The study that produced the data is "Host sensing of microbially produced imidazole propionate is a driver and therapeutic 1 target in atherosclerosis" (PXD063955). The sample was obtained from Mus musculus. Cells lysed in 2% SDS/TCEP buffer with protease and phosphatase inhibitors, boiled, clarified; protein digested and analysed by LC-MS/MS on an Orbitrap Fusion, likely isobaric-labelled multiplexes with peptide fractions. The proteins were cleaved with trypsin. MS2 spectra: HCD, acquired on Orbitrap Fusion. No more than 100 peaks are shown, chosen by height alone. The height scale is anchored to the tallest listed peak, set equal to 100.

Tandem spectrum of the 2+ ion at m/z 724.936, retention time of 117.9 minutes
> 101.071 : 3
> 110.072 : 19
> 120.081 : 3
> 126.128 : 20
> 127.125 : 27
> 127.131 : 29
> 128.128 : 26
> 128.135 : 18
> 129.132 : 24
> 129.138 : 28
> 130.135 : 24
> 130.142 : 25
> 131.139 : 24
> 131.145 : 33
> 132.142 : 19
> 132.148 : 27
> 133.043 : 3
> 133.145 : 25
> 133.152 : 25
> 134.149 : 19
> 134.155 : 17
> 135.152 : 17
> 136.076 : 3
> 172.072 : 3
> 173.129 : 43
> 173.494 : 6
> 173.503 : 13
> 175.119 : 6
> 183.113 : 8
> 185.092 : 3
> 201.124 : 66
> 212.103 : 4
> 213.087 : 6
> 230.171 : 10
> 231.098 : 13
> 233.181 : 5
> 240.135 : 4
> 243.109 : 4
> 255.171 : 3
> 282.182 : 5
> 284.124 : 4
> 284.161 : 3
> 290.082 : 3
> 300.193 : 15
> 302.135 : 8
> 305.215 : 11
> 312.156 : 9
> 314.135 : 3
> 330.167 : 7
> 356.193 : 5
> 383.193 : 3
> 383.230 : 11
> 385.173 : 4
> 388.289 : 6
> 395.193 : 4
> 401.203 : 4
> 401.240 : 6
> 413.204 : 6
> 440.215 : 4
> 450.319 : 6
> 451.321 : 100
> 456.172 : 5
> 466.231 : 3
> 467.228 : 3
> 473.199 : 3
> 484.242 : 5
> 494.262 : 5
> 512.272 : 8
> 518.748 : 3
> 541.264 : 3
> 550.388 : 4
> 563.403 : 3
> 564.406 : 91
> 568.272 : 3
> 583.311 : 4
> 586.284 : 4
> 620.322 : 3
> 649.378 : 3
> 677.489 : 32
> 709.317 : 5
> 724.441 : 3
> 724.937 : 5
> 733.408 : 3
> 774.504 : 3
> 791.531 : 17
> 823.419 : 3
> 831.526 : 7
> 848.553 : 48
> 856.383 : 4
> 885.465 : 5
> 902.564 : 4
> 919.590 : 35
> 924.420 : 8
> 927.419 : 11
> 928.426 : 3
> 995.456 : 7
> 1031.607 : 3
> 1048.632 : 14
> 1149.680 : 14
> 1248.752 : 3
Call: TVVTEAGNLLK(tmtpro) [99%]
Modified residues: a TMTpro tag on K11; Formula: C58[13C]7H114N14[15N]2O20; Matched intensity: 82%; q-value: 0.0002; Observed mass: 1447.857 Da; Order not shown by the fragments: T1-V2
Fragment ions: 126.128 [reporter ion]; 127.125 [reporter ion]; 127.131 [reporter ion]; 128.128 [reporter ion]; 128.135 [reporter ion]; 129.132 [reporter ion]; 129.138 [reporter ion]; 130.135 [reporter ion]; 130.142 [reporter ion]; 131.139 [reporter ion]; 131.145 [reporter ion]; 132.142 [reporter ion]; 132.148 [reporter ion]; 133.145 [reporter ion]; 133.152 [reporter ion]; 134.149 [reporter ion]; 134.155 [reporter ion]; 135.152 [reporter ion]; 172.072 [internal-GN]; 173.129 [a2+]; 183.113 [b2-H2O+]; 201.124 [b2+]; 213.087 [internal-TE-H2O]; 231.098 [internal-TE]; 243.109 [internal-AGN]; 282.182 [b3-H2O+]; 284.124 [internal-TEA-H2O]; 300.193 [b3+]; 302.135 [internal-TEA]; 305.215 [cleaved tag]; 312.156 [internal-VTE-H2O]; 330.167 [internal-VTE]; 356.193 [internal-AGNL]; 383.230 [b4-H2O+]; 401.203 [internal-VTEA]; 401.240 [b4+]; 451.321 [y1+]; 512.272 [b5-H2O+]; 564.406 [y2+]; 583.311 [b6-H2O+]; 677.489 [y3+]; 724.937 [precursor++]; 774.504 [y4-NH3+]; 791.531 [y4+]; 831.526 [y5-NH3+]; 848.553 [y5+]; 885.465 [b9+]; 902.564 [y6-NH3+]; 919.590 [y6+]; 1031.607 [y7-NH3+]; 1048.632 [y7+]; 1149.680 [y8+]; 1248.752 [y9+]